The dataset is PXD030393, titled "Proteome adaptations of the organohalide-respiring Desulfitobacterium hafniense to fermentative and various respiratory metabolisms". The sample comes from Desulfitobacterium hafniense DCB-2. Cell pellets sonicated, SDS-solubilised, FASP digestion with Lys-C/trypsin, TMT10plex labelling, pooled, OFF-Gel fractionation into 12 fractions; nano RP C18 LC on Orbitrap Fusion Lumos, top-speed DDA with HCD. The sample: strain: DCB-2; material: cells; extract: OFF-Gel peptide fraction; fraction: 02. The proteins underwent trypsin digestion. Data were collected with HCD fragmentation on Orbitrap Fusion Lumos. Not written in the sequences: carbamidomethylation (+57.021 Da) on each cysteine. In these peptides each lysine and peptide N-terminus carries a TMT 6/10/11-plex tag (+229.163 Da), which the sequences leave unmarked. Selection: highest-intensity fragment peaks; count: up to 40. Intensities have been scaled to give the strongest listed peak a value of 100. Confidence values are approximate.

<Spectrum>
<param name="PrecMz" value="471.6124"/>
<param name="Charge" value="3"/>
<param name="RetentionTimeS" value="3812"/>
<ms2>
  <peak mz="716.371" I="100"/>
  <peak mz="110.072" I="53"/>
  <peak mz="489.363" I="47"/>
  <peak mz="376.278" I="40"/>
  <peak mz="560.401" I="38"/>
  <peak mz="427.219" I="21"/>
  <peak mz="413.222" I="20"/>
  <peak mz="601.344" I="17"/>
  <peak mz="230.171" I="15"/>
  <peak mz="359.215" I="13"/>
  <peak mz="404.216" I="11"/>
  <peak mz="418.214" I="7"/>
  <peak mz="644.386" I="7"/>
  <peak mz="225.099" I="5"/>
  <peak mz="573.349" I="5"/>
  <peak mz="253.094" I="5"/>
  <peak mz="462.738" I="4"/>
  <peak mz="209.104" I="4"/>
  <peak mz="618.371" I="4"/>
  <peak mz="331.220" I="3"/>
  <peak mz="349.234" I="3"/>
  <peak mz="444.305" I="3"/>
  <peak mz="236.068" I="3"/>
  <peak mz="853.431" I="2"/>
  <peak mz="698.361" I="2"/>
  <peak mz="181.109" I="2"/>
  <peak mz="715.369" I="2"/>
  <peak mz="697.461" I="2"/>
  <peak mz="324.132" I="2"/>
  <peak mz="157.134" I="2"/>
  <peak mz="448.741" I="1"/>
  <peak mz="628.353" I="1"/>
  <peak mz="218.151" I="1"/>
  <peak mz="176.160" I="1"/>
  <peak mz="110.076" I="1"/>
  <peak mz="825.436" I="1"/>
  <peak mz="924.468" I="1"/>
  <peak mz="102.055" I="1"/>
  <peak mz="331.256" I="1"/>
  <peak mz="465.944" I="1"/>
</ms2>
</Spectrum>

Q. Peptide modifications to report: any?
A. None.

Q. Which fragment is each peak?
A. 716.371 b4 | 110.072 imm H | 489.363 y2 | 376.278 y1 | 560.401 y3 | 427.219 b5²⁺ | 601.344 b3 | 230.171 cleaved tag | 359.215 b1 | 418.214 b5-H2O²⁺ | 225.099 internal DH-CO | 573.349 a3 | 253.094 internal DH | 462.738 b6²⁺ | 209.104 internal HA | 331.220 a1 | 349.234 y4²⁺ | 444.305 a2 | 853.431 b5 | 698.361 b4-H2O | 181.109 internal HA-CO | 697.461 y4 | 324.132 internal DHA | 825.436 a5 | 924.468 b6 | 102.055 imm E

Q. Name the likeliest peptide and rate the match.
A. ELEDHAIK
How sure: confident

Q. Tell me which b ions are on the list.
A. b1, b3, b4, b5 and b6.

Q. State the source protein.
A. Sulfatase (Dhaf_3211, B8G1H8), residues 586 to 593.

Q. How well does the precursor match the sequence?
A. Theoretical m/z = 471.6098, thus error = +5.4 ppm.